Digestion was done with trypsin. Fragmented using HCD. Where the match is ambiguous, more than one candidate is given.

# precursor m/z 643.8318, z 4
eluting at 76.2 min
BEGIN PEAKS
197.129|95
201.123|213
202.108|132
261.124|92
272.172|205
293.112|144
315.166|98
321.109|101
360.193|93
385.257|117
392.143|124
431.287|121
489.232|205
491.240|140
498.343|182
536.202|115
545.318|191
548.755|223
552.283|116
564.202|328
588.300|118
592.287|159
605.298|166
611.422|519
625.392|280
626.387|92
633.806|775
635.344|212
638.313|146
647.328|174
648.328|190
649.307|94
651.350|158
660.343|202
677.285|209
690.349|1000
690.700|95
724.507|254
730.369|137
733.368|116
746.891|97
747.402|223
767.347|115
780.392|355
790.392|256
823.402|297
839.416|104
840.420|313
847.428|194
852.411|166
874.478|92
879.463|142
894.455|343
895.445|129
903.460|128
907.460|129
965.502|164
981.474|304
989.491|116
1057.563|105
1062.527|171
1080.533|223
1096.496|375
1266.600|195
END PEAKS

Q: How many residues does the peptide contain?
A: Residue count: 22.

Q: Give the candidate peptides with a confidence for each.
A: KYPYVEVNSILGIDSAYDQNRK
Probability: 0.99

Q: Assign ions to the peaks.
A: SI internal at 201.123 | YP internal at 261.124 | NSI internal at 315.166 | PYV internal at 360.193 | PYVE internal at 489.232 | y8(2+) at 491.240 | y4 at 545.318 | y9(2+) at 548.755 | b4 at 552.283 | b10-H2O(2+) at 588.300 | y10(2+) at 605.298 | y11(2+) at 633.806 | b5 at 651.350 | y5 at 660.343 | y12(2+) at 690.349 | y13(2+) at 746.891 | b6 at 780.392 | y6 at 823.402 | y15(2+) at 847.428 | b7 at 879.463 | y7 at 894.455 | y8 at 981.474 | b9-H2O at 1062.527 | b9 at 1080.533 | y9 at 1096.496 | y11 at 1266.600

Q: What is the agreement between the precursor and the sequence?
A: The mass error is +0.5 ppm, as the calculated m/z is 643.8315.